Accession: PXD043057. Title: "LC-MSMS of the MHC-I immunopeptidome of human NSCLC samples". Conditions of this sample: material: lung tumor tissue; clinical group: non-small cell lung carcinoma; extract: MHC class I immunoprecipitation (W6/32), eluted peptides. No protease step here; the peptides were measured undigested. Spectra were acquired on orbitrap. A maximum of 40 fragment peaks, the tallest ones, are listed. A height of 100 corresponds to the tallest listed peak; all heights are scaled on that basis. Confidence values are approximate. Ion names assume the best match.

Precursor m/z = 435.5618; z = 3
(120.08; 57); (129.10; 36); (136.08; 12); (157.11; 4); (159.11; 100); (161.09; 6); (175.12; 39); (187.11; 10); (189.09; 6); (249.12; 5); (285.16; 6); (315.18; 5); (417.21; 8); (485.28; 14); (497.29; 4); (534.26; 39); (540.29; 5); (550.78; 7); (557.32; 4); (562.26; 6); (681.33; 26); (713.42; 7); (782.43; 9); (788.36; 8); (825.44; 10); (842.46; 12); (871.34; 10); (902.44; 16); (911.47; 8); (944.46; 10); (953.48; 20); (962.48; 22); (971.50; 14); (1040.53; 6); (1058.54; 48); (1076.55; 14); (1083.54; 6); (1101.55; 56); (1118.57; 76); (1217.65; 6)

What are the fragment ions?
y1 +R at 175.12, y4 +PER at 557.32, y5 +R at 713.42, y6 +E at 842.46, y7 +E at 971.50, y8 +F at 1118.57, y9 +V at 1217.65, b2 +SV at 187.11, y1-H2O at 157.11, y4-NH3 at 540.29, y6-NH3 at 825.44, y7-H2O at 953.48, y8-NH3 at 1101.55, y8-H2O++ at 550.78, a2 at 159.11, internal FEER at 562.26, imm F at 120.08

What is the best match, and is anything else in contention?
SVFEERPERR [secure]